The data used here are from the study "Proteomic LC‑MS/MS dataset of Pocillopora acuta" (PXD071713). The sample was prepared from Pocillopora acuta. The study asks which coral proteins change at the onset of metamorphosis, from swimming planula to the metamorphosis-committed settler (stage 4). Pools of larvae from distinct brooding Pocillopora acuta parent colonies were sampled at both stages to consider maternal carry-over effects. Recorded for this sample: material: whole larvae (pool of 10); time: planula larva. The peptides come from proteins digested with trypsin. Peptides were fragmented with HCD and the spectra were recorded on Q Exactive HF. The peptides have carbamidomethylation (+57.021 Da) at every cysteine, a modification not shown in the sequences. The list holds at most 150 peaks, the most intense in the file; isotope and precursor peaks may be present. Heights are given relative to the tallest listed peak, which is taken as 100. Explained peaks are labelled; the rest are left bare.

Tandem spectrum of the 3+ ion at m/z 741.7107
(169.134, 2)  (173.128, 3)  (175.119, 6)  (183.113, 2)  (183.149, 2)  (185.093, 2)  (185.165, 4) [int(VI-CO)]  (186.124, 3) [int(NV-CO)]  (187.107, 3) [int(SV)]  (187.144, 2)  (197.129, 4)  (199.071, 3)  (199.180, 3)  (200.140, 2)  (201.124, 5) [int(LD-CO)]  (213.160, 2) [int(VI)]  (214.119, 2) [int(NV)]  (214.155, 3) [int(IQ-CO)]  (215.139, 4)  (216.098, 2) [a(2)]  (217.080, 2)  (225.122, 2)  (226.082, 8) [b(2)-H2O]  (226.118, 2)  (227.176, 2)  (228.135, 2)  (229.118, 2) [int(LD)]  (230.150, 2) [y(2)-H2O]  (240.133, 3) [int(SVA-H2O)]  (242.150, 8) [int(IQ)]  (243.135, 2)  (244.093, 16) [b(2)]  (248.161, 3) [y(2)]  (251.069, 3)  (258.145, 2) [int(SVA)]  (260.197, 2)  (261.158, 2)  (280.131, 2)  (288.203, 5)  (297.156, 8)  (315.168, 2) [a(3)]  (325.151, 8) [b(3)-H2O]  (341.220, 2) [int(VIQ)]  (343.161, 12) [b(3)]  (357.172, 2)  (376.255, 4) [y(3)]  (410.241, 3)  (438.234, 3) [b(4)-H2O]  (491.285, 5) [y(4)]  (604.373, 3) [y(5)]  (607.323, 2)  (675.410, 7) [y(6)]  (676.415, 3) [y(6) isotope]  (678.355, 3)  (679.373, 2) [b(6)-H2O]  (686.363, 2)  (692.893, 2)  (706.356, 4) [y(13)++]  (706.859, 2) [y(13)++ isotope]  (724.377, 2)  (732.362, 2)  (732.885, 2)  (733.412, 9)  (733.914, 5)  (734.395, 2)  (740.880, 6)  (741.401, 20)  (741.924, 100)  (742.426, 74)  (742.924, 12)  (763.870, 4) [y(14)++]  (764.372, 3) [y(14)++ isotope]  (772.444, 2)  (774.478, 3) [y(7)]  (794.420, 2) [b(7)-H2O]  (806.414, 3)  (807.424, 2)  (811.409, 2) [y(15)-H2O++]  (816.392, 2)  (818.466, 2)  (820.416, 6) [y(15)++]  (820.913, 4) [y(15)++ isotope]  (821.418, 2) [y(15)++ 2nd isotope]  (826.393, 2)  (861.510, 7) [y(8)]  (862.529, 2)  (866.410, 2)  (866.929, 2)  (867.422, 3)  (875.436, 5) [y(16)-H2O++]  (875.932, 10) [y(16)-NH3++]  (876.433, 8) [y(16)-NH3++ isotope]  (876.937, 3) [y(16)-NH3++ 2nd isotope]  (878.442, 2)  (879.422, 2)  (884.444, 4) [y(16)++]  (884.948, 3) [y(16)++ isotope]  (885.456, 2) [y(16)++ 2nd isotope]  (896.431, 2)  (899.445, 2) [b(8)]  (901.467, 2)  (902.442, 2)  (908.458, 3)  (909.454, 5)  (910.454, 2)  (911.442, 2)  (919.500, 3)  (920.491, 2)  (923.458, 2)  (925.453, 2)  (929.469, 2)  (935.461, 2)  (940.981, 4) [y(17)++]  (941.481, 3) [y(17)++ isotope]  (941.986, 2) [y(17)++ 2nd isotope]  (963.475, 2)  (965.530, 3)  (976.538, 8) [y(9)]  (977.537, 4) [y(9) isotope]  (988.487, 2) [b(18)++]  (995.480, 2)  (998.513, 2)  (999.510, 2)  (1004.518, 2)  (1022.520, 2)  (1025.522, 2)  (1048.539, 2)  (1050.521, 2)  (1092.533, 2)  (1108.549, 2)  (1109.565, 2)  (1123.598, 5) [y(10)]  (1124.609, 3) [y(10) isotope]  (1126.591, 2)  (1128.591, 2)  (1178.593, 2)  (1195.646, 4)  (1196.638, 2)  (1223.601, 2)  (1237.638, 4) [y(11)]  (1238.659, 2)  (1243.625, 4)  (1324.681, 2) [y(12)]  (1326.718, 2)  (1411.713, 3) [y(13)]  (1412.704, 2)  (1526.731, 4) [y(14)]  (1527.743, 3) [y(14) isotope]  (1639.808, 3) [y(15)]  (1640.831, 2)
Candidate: ENVIQLDSSNFDSVALDKTK (0.99)
Modifications: none
Molecular formula: C95H155N25O36
Calculated monoisotopic mass: 2222.1067 Da
Error: +1.6 ppm
Matched intensity: 36%
Cleavages seen: 17 of 19
Measured neutral mass: 2222.110 Da
Residues whose order the peaks leave open: E1-N2, T19-K20